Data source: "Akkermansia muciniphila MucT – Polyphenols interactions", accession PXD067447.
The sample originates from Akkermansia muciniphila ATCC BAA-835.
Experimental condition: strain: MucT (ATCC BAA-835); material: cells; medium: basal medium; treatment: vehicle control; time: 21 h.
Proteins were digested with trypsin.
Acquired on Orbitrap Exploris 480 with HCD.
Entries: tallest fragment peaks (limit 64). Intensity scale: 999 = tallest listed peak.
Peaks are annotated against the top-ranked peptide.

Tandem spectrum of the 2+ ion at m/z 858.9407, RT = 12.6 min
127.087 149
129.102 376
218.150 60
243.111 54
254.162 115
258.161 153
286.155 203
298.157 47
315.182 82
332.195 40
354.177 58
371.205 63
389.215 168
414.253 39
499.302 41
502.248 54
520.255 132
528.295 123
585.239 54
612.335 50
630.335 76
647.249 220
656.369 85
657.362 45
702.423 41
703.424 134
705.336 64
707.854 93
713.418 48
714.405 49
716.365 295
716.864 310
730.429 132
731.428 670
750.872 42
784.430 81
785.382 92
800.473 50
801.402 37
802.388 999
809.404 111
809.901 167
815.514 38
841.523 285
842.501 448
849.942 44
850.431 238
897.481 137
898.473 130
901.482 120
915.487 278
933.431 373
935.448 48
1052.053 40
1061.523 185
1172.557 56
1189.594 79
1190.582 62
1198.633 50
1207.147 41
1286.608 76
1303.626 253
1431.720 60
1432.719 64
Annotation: 129.102: y1-H2O; 218.150: y2; 243.111: NQ internal; 258.161: a2; 286.155: b2; 315.182: WK internal; 332.195: y3; 371.205: y4-H2O; 389.215: y4; 414.253: b3; 499.302: KNQK internal; 502.248: NQKM internal; 520.255: y5; 528.295: b4; 705.336: y7; 707.854: y13-NH3^2; 716.365: y13^2; 716.864: y13^2 13C; 802.388: y8; 809.404: y14^2; 809.901: y14^2 13C; 850.431: parent-NH3^2; 897.481: b7-H2O; 915.487: b7; 933.431: y9; 1061.523: y10; 1172.557: y11-NH3; 1189.594: y11; 1286.608: y12-NH3; 1303.626: y12; 1431.720: y13; 1432.719: y13 13C
Peptide: VWKNQKMPGQMGNAK
Probability correct: 99%
Modified residues: none | Calculated monoisotopic mass: 1715.8600 Da | Precursor error: +4.0 ppm | Bond coverage: 12 of 14 | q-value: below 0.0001 | Source protein: Large ribosomal subunit protein uL3 (rplC, B2UMU0) | Neutral mass: 1715.867 Da